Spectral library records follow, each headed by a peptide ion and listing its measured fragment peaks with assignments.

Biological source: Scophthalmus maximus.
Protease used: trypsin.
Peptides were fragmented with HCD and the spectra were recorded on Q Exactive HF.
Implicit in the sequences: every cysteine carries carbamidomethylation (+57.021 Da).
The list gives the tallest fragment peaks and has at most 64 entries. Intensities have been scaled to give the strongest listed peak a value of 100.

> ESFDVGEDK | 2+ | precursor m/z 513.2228
110.071 24
120.081 57 immonium F
129.102 100 y1-H2O+
130.087 9 y1-NH3+
136.076 22
147.113 18 y1+
169.134 6
171.077 7
175.119 11
183.113 5
184.109 4
189.087 6 a2+
193.097 8
197.129 4
197.164 6
199.072 7 b2-H2O+
201.123 9
207.113 5
212.104 5
228.135 5
242.186 33
244.166 5
262.140 15 y2+
263.103 8
284.103 4
285.136 4
310.151 5
311.167 4
318.145 4
346.139 5 b3-H2O+
358.153 4
361.190 16
400.221 9
415.163 6
448.204 38 y4+
455.751 11
461.166 15 b4-H2O+
465.227 4
465.738 11
495.247 5
495.749 15
504.244 6
518.232 5
547.272 21 y5+
639.271 9
640.275 10
647.281 5
662.299 28 y6+
668.339 16
712.371 11
713.374 20
752.360 4
754.300 29
755.303 55
789.345 6
796.388 4
799.429 13
809.368 11 y7+
812.441 7
813.441 10
867.383 5
868.389 27
888.423 7
896.399 4 y8+
Posterior probability: 99%

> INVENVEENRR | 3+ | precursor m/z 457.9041
112.087 3 immonium R-NH3
129.102 8
130.086 3
136.076 5
141.102 3
147.113 8
171.149 15
175.119 7 y1+
183.113 8
185.165 44
186.123 7 NV-CO internal
199.145 5
200.139 4 a2+
211.109 7 b2-NH3+
213.160 15
214.119 4 NV internal
215.139 6
216.098 3 EN-CO internal
227.102 2
228.134 19 b2+
229.117 3 VE internal
242.150 4
244.093 3 EN internal
258.144 3
260.197 3
262.142 4
276.155 3
282.181 3
343.178 6 y5-H2O++
352.183 3 y5++
358.677 15
372.224 5
401.708 8 y6++
425.739 7
441.199 5
445.267 3 y3+
446.261 5
448.731 2
490.249 3
514.248 5 y8-H2O++
523.255 32 y8++
539.247 3
557.276 4 y4-NH3+
559.319 5
572.280 5
572.789 65 y9++
575.303 10
577.779 5
612.786 5
621.297 38 y10-NH3++
629.810 100 y10++
635.296 5
671.368 7
672.400 7
685.353 8
686.333 25 y5-NH3+
703.361 45 y5+
716.347 20
800.414 2
801.390 2
802.430 26 y6+
811.428 3
899.434 3 y7-NH3+
1028.474 3 y8-NH3+
Posterior probability: 99%

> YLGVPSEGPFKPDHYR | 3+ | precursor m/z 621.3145
110.071 3 immonium H
120.081 4 immonium F
129.102 10
130.086 2
136.076 49 immonium Y
147.113 2
175.119 4 y1+
185.093 3 PS internal
197.129 2 VP internal
214.156 3
249.160 44 a2+
277.155 20 b2+
296.125 2 PSE-H2O internal
314.135 2 PSE internal
334.176 23 b3+
353.184 2
371.156 3 PSEG internal
393.224 2
394.181 2
405.250 8 a4+
433.246 2 b4+
475.242 15 y3+
477.239 4
482.224 2
498.253 2
530.274 2 y8++
542.254 2
558.783 9 y9++
589.335 3
604.304 2
612.816 10
614.299 2 y10-H2O++
615.290 2
623.304 5 y10++
645.325 5
657.280 3
658.297 3
666.820 6 y11++
687.321 18 y5+
706.341 5 y12-H2O++
706.840 6 y12-NH3++
715.347 100 y12++
717.386 2
743.370 6
744.382 5
764.877 3 y13++
785.328 2
786.326 5
787.325 6
793.392 28 y14++
815.417 3 y6+
849.931 4 y15++
873.437 4
900.421 2
955.455 5
961.484 2
962.489 3 y7+
1001.497 3
1002.482 2
1059.533 6 y8+
1111.532 2
1116.559 8 y9+
1332.617 2
1429.678 2 y12+
Posterior probability: 99%

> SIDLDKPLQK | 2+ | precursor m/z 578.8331
128.107 2
129.102 9 y1-H2O+
130.086 5 y1-NH3+
136.076 2
147.113 12 y1+
173.128 100 a2+
199.072 1
200.139 1
201.123 29 b2+
217.081 2
229.118 4 ID internal
240.134 1
242.150 1 LQ internal
244.129 3 DK internal
244.162 1
257.160 3 y2-H2O+
258.146 4 y2-NH3+
275.172 3 y2+
298.140 2 b3-H2O+
316.150 26 b3+
339.203 2 PLQ internal
344.146 2 DLD internal
401.242 2 a4+
421.260 5 y7++
429.234 2 b4+
450.270 1
454.266 1 LDKP internal
467.297 1 y4-H2O+
468.286 1 y4-NH3+
478.774 21 y8++
485.218 1
485.308 26 y4+
535.316 4 y9++
544.264 3 b5+
569.825 2 p-H2O++
570.327 3
582.323 1
596.385 1
612.255 4
613.267 1
613.401 14 y5+
654.353 1
682.376 3
695.414 2
710.424 2 y6-H2O+
711.408 2 y6-NH3+
727.283 6
728.431 20 y6+
735.368 1
774.416 3
810.437 5
823.500 1 y7-H2O+
828.434 1
831.373 3
840.366 4
841.521 13 y7+
882.494 2 b8+
902.468 2
938.531 4 y8-H2O+
939.524 6
940.500 2
956.541 60 y8+
1010.545 3 b9+
1028.559 1
Posterior probability: 99%